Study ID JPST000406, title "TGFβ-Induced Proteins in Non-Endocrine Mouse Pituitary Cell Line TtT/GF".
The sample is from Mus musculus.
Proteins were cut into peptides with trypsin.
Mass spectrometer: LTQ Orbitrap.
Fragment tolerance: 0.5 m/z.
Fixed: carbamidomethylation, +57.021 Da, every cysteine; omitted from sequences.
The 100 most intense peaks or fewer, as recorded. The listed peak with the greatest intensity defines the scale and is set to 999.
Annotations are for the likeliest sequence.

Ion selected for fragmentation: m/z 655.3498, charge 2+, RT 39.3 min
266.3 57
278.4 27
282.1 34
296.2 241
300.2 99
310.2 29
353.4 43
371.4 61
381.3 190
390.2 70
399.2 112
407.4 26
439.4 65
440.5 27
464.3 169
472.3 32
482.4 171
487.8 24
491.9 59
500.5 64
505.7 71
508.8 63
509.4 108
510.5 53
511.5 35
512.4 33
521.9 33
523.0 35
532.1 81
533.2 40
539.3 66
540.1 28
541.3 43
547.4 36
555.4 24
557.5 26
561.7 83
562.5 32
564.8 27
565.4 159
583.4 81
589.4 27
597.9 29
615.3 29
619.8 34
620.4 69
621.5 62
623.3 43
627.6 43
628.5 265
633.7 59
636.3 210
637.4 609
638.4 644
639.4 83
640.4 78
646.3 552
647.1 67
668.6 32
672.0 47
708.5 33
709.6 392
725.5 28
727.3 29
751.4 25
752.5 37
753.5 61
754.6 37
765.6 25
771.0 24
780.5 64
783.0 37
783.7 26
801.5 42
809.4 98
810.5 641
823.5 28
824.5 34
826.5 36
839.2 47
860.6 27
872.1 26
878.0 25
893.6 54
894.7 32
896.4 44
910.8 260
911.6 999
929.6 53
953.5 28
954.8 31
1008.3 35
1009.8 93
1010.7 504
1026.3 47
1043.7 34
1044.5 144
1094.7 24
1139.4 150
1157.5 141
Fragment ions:
mz,ion
266.3,y2
509.4,y4
638.4,y5
709.6,y6
810.5,y7
911.6,y8
1010.7,y9
300.2,b3
399.2,b4
500.5,b5
801.5,b8
929.6,b9
1044.5,b10
1157.5,b11
620.4,y5-H2O
893.6,y8-H2O
482.4,b5-H2O
583.4,b6-H2O
371.4,a4
472.3,a5
381.3,y3 or b4-H2O
646.3,precursor-H2O++
639.4,y5 isotope
894.7,y8-H2O isotope
Call: EGIVTTAEQDIK(+6)
Estimated confidence: high
PTMs: a heavy SILAC label on K12 | Elemental formula: C49[13C]6H94N14O22 | Precursor mass error: -1.4 ppm | Explained intensity: 52% | Protein's organism: Mus musculus | Stretches of unproven order: E1-I3